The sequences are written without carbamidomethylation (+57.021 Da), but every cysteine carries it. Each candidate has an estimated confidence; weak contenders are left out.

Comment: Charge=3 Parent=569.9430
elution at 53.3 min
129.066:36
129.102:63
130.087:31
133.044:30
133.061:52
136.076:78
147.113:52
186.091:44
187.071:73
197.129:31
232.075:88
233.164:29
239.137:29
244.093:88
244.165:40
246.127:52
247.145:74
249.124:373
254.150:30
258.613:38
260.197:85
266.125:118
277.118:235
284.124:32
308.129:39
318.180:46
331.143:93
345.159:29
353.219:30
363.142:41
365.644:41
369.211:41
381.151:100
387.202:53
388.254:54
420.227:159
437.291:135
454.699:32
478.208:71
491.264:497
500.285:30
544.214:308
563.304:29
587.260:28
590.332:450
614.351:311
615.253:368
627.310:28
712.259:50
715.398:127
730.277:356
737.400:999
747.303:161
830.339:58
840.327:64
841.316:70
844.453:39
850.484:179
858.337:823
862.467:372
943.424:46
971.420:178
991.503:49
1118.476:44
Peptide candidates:
1. HQDYADQIFVACIK | firm, 99%
Mods: only the fixed ones; Formula: C76H114N20O23S; Mass error: -0.9 ppm; Share of listed intensity explained: 69%; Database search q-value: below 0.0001; Observed mass: 1706.807 Da; Order taken from the database: H1-Q2
Peak labels:
mz,ion
737.400,y6
858.337,b7
491.264,y4
590.332,y5
615.253,b5
730.277,b6
544.214,b4
850.484,y7
971.420,b8
420.227,y3
266.125,b2
381.151,b3
331.143,int VAC
244.093,int QD
232.075,int AC
260.197,y2
136.076,imm(Y)
247.145,int FV
187.071,int AD
478.208,int FVAC
841.316,b7-17
840.327,b7-18
129.102,y1-18
830.339,a7
147.113,y1
943.424,a8
318.180,int FVA
365.644,b6^2+
363.142,b3-18
308.129,b5^2+
130.087,y1-17
133.044,imm(C(cam))
345.159,int ACI
587.260,a5
Probable co-eluting peptide: FEFTPEGIAK, charge 2, m/z 569.79; its peaks: b2 277.118, y4 388.254, y6 614.351, y7 715.398, y8 862.467, y9 991.503

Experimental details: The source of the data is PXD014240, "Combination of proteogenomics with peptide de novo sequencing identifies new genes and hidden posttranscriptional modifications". The sample is from Sordaria macrospora. Recorded for this sample: strain: R19027 (wild type); genotype: wild type; genome: PRJNA391581; material: mycelium; time: 7 days; medium: BMM liquid medium; method: trypsin digestion, pH 8. Proteins were subjected to digestion with trypsin.